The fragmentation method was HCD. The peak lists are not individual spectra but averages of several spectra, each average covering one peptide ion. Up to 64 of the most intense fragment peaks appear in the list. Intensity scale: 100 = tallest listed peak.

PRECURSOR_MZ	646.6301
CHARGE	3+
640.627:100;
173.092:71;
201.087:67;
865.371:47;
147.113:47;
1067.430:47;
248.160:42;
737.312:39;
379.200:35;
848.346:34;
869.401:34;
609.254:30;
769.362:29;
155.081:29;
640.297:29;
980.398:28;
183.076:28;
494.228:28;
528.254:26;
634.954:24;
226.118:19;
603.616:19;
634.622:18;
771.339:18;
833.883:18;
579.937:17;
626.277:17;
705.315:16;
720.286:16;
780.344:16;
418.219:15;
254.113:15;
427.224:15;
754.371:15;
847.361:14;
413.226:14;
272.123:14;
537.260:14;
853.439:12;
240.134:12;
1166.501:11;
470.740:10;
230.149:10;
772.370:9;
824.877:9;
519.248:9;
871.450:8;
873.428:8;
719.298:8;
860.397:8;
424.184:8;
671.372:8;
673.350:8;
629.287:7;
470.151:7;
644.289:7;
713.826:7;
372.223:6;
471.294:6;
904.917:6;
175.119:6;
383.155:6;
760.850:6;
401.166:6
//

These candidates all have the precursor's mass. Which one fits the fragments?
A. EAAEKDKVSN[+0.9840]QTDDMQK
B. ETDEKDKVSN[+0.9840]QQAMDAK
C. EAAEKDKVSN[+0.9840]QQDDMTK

EAAEKDKVSN[+0.9840]QQDDMTK, choice C.

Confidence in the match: firm
Ion assignments:
* 147.113 = y1
* 173.092 = a2
* 183.076 = b2-H2O
* 201.087 = b2
* 230.149 = y2-H2O
* 248.160 = y2
* 254.113 = b3-H2O
* 272.123 = b3
* 372.223 = internal KDK
* 379.200 = y3
* 383.155 = b4-H2O
* 401.166 = b4
* 424.184 = y7-H2O++
* 427.224 = b8-H2O++
* 470.740 = b9-H2O++
* 471.294 = internal KDKV
* 494.228 = y4
* 528.254 = b10-H2O++
* 537.260 = b10++
* 579.937 = y15+++
* 603.616 = y16+++
* 609.254 = y5
* 626.277 = b6-H2O
* 640.627 = precursor-H2O+++
* 644.289 = b6
* 705.315 = y12++
* 713.826 = b13-H2O++
* 719.298 = y6-H2O
* 720.286 = y6-NH3
* 737.312 = y6
* 754.371 = b7-H2O
* 760.850 = y13-NH3++
* 769.362 = y13++
* 771.339 = b14-H2O++
* 780.344 = b14++
* 824.877 = y14-H2O++
* 833.883 = y14++
* 847.361 = y7-H2O
* 848.346 = y7-NH3
* 853.439 = b8-H2O
* 860.397 = y15-H2O++
* 865.371 = y7
* 869.401 = y15++
* 871.450 = b8
* 904.917 = y16++
* 980.398 = y8
* 1067.430 = y9
* 1166.501 = y10